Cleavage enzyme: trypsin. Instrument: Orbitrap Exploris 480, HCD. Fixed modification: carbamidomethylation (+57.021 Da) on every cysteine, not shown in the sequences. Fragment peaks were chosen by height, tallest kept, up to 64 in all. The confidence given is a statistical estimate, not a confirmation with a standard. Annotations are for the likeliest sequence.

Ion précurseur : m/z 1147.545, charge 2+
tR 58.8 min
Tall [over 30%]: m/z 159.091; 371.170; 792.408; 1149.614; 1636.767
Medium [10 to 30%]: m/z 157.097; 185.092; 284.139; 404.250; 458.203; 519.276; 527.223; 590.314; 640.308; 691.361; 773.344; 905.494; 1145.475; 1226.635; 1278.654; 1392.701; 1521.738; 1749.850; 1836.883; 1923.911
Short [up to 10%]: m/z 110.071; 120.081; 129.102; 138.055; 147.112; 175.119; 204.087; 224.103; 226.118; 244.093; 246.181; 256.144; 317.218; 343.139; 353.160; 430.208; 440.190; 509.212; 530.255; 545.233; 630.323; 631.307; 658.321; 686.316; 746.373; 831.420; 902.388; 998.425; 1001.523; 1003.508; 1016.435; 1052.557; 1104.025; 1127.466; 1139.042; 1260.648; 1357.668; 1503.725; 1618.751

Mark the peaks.
147.11 [y1]; 246.18 [y2]; 317.22 [y3]; 404.25 [y4]; 519.28 [y5]; 590.31 [y6]; 691.36 [y7]; 792.41 [y8]; 905.49 [y9]; 1052.56 [y10]; 1149.61 [y11]; 1278.65 [y12]; 1392.70 [y13]; 1521.74 [y14]; 1636.77 [y15]; 1749.85 [y16]; 1836.88 [y17]; 1923.91 [y18]; 1104.03 [y20^2]; 185.09 [b2]; 371.17 [b3]; 458.20 [b4]; 545.23 [b5]; 658.32 [b6]; 773.34 [b7]; 902.39 [b8]; 1016.44 [b9]; 1145.48 [b10]; 129.10 [y1-H2O]; 1260.65 [y12-H2O]; 1503.73 [y14-H2O]; 1618.75 [y15-H2O]; 353.16 [b3-H2O]; 440.19 [b4-H2O]; 527.22 [b5-H2O]; 640.31 [b6-H2O]; 998.43 [b9-H2O]; 1127.47 [b10-H2O]; 157.10 [a2]; 430.21 [a4]; 630.32 [a6]; 244.09 [internal EN]; 256.14 [internal PW-CO]; 284.14 [internal PW]; 686.32 [internal PWSSLD]; 120.08 [immonium F]; 159.09 [immonium W]

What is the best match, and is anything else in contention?
SPWSSLDENEPFLTTADSAVK (confident, 99%)

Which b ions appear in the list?
b2, b3, b4, b5, b6, b7, b8, b9 and b10.

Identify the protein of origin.
Nudix hydrolase domain-containing protein (HID58_071796, A0ABQ7Z2T0, Brassica napus), residues 277 to 297; number of other genes with the same peptide: 2.

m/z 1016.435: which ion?
For m/z 1016.435, the assignment is b9: the first 9 residues (SPWSSLDEN), charge 1+.